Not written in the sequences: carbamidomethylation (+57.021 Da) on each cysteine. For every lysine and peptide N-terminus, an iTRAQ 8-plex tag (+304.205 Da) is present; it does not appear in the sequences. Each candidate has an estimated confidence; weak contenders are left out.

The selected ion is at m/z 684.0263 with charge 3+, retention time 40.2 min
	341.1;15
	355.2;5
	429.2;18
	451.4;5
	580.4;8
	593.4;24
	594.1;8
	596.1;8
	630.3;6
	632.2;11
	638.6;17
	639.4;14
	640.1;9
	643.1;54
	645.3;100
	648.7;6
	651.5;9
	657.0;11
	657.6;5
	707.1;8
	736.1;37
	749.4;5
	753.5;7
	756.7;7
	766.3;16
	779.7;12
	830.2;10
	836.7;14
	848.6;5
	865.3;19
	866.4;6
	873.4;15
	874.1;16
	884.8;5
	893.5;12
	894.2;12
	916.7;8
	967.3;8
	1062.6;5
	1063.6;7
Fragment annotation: {"580.4": "y5", "766.3": "y7", "865.3": "y8", "707.1": "y10 2+", "756.7": "y11 2+", "830.2": "y12 2+", "638.6": "b3", "753.5": "b4", "593.4": "b5 2+", "643.1": "b6 2+", "736.1": "b8 2+", "779.7": "b9 2+", "836.7": "b10 2+", "893.5": "b11 2+", "967.3": "b12 2+", "749.4": "y7-NH3", "866.4": "y8 isotope"}
Candidate sequences:
1) SFVDKVGESNNM(+15.99)V | almost certain, 99%
Molecular formula: C74[13C]14H144N22[15N]2O29S | Monoisotopic mass: 2049.0662 Da | Error: -4.5 ppm | Share of listed intensity explained: 46% | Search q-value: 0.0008 | Protein: Golgi transport 1B (Golt1b, B0BNB0) | Residues: 126-138

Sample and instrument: The sample was obtained from Rattus rattus. The sample: material: INS-1E insulinoma cells; strain: INS-1E. Protease used: trypsin. Fragment spectra were generated by CID and measured on LTQ Orbitrap Velos. Expect fragment mass errors of up to 0.5 m/z.